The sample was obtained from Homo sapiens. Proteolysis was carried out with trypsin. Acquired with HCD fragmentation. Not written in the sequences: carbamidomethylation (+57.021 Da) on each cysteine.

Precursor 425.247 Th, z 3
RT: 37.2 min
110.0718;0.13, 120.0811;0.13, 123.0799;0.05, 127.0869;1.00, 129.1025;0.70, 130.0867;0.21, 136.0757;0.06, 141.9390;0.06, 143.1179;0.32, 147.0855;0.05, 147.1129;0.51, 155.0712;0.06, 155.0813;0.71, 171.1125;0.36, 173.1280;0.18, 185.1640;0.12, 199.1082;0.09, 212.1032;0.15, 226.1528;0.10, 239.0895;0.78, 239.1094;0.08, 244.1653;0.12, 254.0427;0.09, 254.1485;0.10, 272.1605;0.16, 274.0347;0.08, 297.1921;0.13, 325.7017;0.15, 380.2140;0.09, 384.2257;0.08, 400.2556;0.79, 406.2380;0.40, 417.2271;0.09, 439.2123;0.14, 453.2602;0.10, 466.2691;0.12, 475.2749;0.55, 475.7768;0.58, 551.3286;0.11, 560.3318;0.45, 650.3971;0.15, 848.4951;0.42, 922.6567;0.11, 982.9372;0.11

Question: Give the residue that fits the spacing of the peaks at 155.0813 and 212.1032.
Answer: Observed difference: 57.0219. Matching residue: glycine (G). Residue mass: 57.0215.

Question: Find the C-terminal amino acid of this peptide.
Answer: K = lysine.

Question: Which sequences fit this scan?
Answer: GPGLTPTHLPGVK - 99%

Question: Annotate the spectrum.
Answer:
147.1129 y1
400.2556 y4
650.3971 y6
325.7017 y6(2+)
848.4951 y8
475.2749 y9(2+)
560.3318 y11(2+)
406.2380 y12(3+)
155.0813 b2
212.1032 b3
129.1025 y1-18
130.0867 y1-17
466.2691 y9-18(2+)
551.3286 y11-18(2+)
127.0869 a2
143.1179 int GL-28
171.1125 int GL
199.1082 int TP
254.1485 int PGV
272.1605 int GLT
110.0718 imm. H
475.7768 y9(2+) M+1